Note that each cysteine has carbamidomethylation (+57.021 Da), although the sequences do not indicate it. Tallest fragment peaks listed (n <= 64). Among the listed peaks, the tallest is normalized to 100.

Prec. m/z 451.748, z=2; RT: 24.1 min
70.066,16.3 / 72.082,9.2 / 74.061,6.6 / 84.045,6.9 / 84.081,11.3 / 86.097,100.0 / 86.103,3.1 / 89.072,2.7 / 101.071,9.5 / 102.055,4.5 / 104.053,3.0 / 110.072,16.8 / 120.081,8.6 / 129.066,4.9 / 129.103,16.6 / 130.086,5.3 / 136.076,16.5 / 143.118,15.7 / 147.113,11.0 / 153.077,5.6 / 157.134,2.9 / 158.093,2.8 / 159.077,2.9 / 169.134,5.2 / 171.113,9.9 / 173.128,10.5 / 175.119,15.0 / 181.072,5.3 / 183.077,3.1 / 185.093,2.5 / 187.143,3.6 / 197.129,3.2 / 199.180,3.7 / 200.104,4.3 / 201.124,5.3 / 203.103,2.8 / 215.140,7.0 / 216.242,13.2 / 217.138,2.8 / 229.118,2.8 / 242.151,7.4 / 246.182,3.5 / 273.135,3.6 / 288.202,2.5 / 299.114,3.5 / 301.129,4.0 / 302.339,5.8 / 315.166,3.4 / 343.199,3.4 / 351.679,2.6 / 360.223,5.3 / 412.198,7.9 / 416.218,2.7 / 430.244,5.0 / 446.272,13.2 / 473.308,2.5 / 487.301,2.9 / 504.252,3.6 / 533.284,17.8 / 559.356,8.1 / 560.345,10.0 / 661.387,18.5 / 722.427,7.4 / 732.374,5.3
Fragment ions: 175.119 y1 +R | 533.284 y4 +PNF | 732.374 y6 +AQ | 171.113 b2 +GL | 242.151 b3 +A | 158.093 y1-NH3 | 143.118 a2 | 70.066 immonium P | 84.045 immonium Q-NH3 | 86.097 immonium L/I | 101.071 immonium Q | 120.081 immonium F
Interpretation: GLAQPNFR, probability 75%
Measured neutral mass: 901.481 Da
Probable co-eluting peptide: GAITSINVK, 2+, precursor 451.77. Ions: 129.066 b2 | 147.113 y1 | 246.182 y2 | 343.199 b4 | 360.223 y3 | 473.308 y4 | 661.387 y6

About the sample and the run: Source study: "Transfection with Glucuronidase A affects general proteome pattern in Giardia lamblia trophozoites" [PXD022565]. Organism(s): Giardia duodenalis assemblage B. For digestion, trypsin was used. Which instrument and fragmentation? Q Exactive HF and HCD.